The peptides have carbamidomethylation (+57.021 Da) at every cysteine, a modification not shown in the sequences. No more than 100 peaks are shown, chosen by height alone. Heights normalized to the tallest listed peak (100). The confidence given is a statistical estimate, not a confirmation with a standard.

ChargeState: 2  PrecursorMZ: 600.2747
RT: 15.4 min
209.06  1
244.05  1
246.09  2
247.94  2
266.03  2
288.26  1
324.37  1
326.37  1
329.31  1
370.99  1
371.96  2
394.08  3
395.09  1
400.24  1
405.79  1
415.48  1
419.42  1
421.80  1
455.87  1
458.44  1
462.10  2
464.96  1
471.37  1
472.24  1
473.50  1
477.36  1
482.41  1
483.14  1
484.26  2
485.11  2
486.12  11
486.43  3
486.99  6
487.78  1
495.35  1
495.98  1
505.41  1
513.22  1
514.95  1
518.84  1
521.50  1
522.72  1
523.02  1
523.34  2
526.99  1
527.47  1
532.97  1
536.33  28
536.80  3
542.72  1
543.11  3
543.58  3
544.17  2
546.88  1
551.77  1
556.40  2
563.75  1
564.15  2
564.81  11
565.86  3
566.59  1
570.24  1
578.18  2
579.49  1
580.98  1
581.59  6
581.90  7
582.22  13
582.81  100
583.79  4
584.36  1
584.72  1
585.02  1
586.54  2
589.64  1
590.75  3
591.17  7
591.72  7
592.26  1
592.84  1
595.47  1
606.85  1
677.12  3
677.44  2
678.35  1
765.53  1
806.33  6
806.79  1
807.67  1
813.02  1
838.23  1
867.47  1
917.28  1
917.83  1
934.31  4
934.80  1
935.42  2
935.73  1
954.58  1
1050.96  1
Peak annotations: 677.12 y6, 806.33 y7, 934.31 y8, 536.33 y9^2, 564.81 y10^2, 266.03 b3, 394.08 b4, 591.17 prec-H2O^2, 395.09 b4 isotope
Top candidate: AGHQENTSEAR (secure)
Monoisotopic mass: 1198.5327 Da; Mass error: +1.8 ppm; Bond coverage: 5 of 10; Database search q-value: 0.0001; Order taken from the database: N6-R11

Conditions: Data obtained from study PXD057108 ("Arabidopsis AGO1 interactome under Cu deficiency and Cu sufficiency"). Sample from Arabidopsis thaliana. The study searches for proteins interacting with ARGONAUTE 1 (AGO1) in Arabidopsis seedlings grown under copper deficiency or copper sufficiency. Twin-Strep-tagged AGO1 complexes from independent transgenic lines were affinity purified and identified by tandem MS, with a TST-GFP line as a control for nonspecific binding. Recorded for this sample: strain: Col-0; material: seedlings; time: 12 days growth; extract: Strep-Tactin affinity purification of TST-AGO1 complexes. Enzyme used for proteolysis: trypsin. The instrument in this experiment was Orbitrap Fusion; ions were fragmented by CID. Fragments were measured at unit resolution, so match them within 0.5 m/z.